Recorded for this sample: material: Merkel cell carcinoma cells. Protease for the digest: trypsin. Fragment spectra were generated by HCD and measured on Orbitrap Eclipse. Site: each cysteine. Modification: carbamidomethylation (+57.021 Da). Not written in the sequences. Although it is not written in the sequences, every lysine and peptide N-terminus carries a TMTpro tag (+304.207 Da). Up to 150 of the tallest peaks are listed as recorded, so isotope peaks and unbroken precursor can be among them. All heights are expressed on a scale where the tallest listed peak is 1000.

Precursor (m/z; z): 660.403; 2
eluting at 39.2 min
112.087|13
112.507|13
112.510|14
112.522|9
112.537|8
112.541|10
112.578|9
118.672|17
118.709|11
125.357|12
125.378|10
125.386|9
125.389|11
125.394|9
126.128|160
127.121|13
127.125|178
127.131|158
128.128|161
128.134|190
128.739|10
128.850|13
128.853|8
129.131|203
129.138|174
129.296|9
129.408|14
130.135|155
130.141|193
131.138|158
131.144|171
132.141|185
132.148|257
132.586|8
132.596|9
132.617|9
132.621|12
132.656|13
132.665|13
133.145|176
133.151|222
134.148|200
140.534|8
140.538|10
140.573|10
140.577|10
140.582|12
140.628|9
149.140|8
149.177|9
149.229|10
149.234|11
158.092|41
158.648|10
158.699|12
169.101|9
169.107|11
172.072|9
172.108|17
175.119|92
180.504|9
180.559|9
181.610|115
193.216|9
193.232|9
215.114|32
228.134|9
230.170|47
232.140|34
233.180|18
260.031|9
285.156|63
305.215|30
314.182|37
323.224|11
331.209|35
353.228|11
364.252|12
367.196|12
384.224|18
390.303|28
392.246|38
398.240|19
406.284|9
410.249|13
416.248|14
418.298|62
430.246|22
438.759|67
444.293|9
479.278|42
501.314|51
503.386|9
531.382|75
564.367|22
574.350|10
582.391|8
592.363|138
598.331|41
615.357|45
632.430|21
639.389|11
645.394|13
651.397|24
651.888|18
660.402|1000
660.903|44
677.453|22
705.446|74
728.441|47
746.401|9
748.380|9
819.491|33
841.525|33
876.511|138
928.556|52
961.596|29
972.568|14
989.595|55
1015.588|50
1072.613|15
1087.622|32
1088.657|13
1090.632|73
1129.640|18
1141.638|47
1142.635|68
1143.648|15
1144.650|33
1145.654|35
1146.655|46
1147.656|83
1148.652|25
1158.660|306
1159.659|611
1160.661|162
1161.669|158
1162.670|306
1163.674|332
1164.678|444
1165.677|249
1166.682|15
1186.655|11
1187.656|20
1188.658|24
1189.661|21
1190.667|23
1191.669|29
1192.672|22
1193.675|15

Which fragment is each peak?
[(175.119, "y(1)"), (232.140, "y(2)"), (331.209, "y(3)"), (444.293, "y(4)"), (501.314, "y(5)"), (615.357, "y(6)"), (728.441, "y(7)"), (841.525, "y(8)"), (928.556, "y(9)"), (392.246, "b(1)"), (479.278, "b(2)"), (592.363, "b(3)"), (705.446, "b(4)"), (819.491, "b(5)"), (876.511, "b(6)"), (989.595, "b(7)"), (1088.657, "b(8)"), (158.092, "y(1)-17"), (215.114, "y(2)-17"), (314.182, "y(3)-17"), (598.331, "y(6)-17"), (574.350, "b(3)-18"), (972.568, "b(7)-17"), (364.252, "a(1)"), (564.367, "a(3)"), (677.453, "a(4)"), (961.596, "a(7)"), (651.397, "p-18^2"), (651.888, "p-17^2"), (660.402, "p^2"), (285.156, "ING internal"), (384.224, "NGLV internal"), (398.240, "LING internal"), (112.087, "immonium R-17"), (305.215, "intact tag"), (126.128, "reporter"), (127.121, "reporter"), (127.125, "reporter"), (127.131, "reporter"), (128.128, "reporter"), (128.134, "reporter"), (129.131, "reporter"), (129.138, "reporter"), (130.135, "reporter"), (130.141, "reporter"), (131.138, "reporter"), (131.144, "reporter"), (132.141, "reporter"), (132.148, "reporter"), (133.145, "reporter"), (133.151, "reporter"), (134.148, "reporter"), (660.903, "p^2 M+1")]

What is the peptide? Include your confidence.
SSLINGLVGR
Estimated probability: 99%

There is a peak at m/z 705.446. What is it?
m/z 705.446 = b(4); the first 4 residues (SSLI), charge 1+.

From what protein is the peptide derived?
Guanine nucleotide-binding protein-like 1 (GNL1, P36915), residues 374 to 383.